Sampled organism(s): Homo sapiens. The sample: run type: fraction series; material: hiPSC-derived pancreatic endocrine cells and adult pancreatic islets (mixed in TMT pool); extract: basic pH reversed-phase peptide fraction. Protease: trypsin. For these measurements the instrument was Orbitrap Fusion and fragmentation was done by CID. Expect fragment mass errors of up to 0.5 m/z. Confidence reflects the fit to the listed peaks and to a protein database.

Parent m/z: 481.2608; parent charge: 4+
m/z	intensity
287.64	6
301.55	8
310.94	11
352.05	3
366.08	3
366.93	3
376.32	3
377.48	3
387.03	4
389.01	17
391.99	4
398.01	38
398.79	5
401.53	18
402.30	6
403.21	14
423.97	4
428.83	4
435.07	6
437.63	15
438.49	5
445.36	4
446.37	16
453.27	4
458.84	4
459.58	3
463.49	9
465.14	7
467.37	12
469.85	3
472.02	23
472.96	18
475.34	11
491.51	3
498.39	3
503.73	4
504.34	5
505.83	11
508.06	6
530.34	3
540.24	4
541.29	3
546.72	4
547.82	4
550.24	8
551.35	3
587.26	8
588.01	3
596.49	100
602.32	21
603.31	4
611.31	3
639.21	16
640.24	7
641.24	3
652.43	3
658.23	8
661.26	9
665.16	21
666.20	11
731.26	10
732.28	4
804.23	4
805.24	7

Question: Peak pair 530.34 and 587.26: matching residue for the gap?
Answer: Gap of 56.92 observed, consistent with residue mass 57.02 for glycine (G).

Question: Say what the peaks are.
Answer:
y4: 530.34
y5 +G: 587.26
y10^2: 596.49
y10^3: 398.01
y11^2 +E: 661.26
b2 +[+229.1629]-WW: 602.32
b3 +E: 731.26
b2+i: 603.31
b3+i: 732.28

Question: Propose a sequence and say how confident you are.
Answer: [+229.1629]-WWEPVRHDGELLR 0.95

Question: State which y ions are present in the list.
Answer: y4, y5, y10 and y11.

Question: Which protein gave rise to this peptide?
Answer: Chromodomain-helicase-DNA-binding protein 8 (CHD8, Q9HCK8), residues 1923 to 1935.